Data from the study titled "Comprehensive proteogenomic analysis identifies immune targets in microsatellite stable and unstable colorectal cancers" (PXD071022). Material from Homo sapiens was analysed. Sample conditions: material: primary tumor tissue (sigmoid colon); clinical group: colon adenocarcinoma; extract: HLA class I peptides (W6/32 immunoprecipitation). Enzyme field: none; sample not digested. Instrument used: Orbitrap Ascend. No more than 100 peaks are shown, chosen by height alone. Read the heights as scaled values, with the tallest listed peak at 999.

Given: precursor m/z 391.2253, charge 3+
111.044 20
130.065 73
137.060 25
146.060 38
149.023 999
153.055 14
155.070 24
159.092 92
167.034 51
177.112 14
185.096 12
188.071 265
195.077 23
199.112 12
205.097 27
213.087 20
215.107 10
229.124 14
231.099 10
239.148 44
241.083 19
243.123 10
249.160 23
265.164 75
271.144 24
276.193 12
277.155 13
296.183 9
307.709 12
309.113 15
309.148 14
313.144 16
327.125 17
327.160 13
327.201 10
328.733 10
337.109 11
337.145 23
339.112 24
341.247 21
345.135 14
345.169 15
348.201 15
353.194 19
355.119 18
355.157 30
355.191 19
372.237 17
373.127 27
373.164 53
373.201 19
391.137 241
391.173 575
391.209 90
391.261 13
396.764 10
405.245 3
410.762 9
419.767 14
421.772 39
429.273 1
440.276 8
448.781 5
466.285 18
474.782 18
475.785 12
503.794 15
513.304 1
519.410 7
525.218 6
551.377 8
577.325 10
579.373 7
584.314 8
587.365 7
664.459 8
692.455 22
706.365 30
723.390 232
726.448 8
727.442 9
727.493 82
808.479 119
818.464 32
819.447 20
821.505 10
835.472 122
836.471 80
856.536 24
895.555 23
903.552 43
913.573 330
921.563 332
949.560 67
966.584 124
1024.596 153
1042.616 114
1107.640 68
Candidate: EEAVRRLIW (prob. 99%)
Mods: none
Elemental formula: C53H86N16O14
Precursor error: +2.7 ppm
Share of listed intensity explained: 20%
Bond coverage: 6 of 8
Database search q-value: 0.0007
Taxon: Homo sapiens
Stretches of unproven order: R6-I8
Assignments: imm. W 159.092 | y1 205.097 | a2 231.099 | b2-H2O 241.083 | y5^2 372.237 | y6^2 421.772 | y7-NH3^2 448.781 | y8-NH3^2 513.304 | y4 587.365 | b6-H2O 723.390 | y5-NH3 726.448 | y7 913.573 | b8-H2O 949.560 | y8-H2O 1024.596 | y8 1042.616